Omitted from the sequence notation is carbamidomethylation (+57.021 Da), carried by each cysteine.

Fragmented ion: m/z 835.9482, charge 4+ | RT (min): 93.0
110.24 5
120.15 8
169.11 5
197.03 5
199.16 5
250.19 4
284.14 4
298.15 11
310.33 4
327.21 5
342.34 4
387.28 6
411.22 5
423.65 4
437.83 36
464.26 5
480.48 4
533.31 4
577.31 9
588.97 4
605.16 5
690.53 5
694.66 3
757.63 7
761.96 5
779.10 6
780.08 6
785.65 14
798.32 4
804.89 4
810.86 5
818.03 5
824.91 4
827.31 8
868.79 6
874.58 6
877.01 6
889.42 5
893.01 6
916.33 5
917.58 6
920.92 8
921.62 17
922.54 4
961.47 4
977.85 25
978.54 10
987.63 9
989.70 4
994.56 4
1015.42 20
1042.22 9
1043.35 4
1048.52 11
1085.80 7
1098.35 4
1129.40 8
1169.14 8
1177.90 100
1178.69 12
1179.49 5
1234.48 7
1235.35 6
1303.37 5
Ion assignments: 920.92 [y15++] | 1042.22 [y17++ +EI] | 1085.80 [y18++ +S] | 1177.90 [y20++ +PS] | 785.65 [y20+++] | 1015.42 [y27+++] | 199.16 [b2+ +TP] | 298.15 [b3+ +V] | 411.22 [b4+ +L] | 874.58 [b9+] | 437.83 [b9++] | 987.63 [b10+ +I] | 464.26 [b5-H2O+] | 577.31 [b6-H2O+ or b12-H2O++] | 977.85 [y16++ or y26+++] | 1048.52 [y28+++ or b20++] | 110.24 [imm(H)] | 120.15 [imm(F)]
Sequences that fit: {"TPVLAIAAHIPSSEIGLNYFQATRPEELFR": "99%"}
PTMs: none | Formula: C153H238N40O44 | Bonds covered: 8 of 29 | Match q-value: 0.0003 | Source protein: Pyruvate dehydrogenase [ubiquinone] (poxB, A0AAX3WMM7) | Measured neutral mass: 3339.764 Da | Stretches of unproven order: T1-P2, A5-H9, P11-S12, E14-I15, G16-R30

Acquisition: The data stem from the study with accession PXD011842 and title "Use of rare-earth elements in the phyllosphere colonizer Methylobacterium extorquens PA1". The biological source of the sample is Methylorubrum extorquens PA1. Sample conditions: strain: PA1; material: bacterial cells. Digestion: trypsin. Fragment spectra were generated by HCD and measured on Orbitrap Fusion. The fragment scans are low resolution (about ±0.5 m/z).